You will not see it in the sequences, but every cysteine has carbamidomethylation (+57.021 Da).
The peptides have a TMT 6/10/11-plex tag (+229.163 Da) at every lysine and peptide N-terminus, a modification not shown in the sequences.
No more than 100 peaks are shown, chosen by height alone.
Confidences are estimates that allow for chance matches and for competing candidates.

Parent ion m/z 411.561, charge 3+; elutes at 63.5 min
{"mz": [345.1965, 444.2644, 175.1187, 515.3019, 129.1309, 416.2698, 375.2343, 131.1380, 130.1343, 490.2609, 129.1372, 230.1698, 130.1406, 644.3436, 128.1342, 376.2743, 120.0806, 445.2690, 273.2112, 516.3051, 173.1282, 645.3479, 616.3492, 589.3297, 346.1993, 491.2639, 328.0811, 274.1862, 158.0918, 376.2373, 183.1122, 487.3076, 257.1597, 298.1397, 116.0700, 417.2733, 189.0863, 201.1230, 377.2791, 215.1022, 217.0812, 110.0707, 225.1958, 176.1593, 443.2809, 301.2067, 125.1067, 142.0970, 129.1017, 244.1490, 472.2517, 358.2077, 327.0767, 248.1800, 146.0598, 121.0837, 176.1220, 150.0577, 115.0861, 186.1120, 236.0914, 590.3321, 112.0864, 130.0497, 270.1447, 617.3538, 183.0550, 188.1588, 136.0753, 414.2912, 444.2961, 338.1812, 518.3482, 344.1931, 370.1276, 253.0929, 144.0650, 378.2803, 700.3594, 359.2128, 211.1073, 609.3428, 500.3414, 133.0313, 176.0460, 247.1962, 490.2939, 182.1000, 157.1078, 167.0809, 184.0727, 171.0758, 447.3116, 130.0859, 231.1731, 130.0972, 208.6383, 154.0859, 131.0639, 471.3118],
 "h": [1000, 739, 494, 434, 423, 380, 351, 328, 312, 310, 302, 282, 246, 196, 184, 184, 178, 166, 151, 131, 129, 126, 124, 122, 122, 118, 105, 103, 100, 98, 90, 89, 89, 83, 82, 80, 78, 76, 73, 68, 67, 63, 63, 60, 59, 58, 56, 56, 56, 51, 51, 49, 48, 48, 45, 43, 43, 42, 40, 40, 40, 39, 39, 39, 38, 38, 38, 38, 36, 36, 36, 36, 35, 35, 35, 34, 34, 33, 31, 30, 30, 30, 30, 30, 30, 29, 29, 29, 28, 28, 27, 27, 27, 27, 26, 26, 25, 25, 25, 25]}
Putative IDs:
* DVAEVDTVR (0.99)
Mods: only the fixed ones; Chemical formula: C49[13C]4H90N13[15N]O19; Backbone bonds with an ion: 8 of 8; Protein match: Plectin (PLEC, Q15149); Protein positions: 3146-3154; Protein's organism: Homo sapiens; Precursor neutral mass: 1231.661 Da
Peak labels: 175.1187 = y1; 274.1862 = y2; 375.2343 = y3; 490.2609 = y4; 589.3297 = y5; 345.1965 = b1; 444.2644 = b2; 515.3019 = b3; 644.3436 = b4; 157.1078 = y1-H2O; 158.0918 = y1-NH3; 257.1597 = y2-NH3; 358.2077 = y3-NH3; 472.2517 = y4-H2O; 700.3594 = y6-H2O; 416.2698 = a2; 487.3076 = a3; 616.3492 = a4; 173.1282 = TV-CO internal; 183.1122 = TV-H2O internal; 189.0863 = DT-CO internal; 201.1230 = TV internal; 215.1022 = VD internal; 217.0812 = DT internal; 112.0864 = imm R-NH3; 230.1698 = cleaved tag; 128.1342 = reporter ion; 129.1309 = reporter ion; 129.1372 = reporter ion; 130.1343 = reporter ion; 130.1406 = reporter ion; 131.1380 = reporter ion; 176.1220 = y1 M+1; 231.1731 = cleaved tag M+1; 346.1993 = b1 M+1; 376.2373 = y3 M+1; 417.2733 = a2 M+1; 445.2690 = b2 M+1; 491.2639 = y4 M+1; 516.3051 = b3 M+1; 590.3321 = y5 M+1; 617.3538 = a4 M+1; 645.3479 = b4 M+1

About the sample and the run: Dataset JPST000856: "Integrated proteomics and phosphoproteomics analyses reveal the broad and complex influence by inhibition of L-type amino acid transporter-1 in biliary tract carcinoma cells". The specimen is from Homo sapiens. Experimental condition: strain: KKU-100; material: biliary tract cancer cells; extract: whole proteome. Digested with trypsin. Note that the instrument was Q Exactive.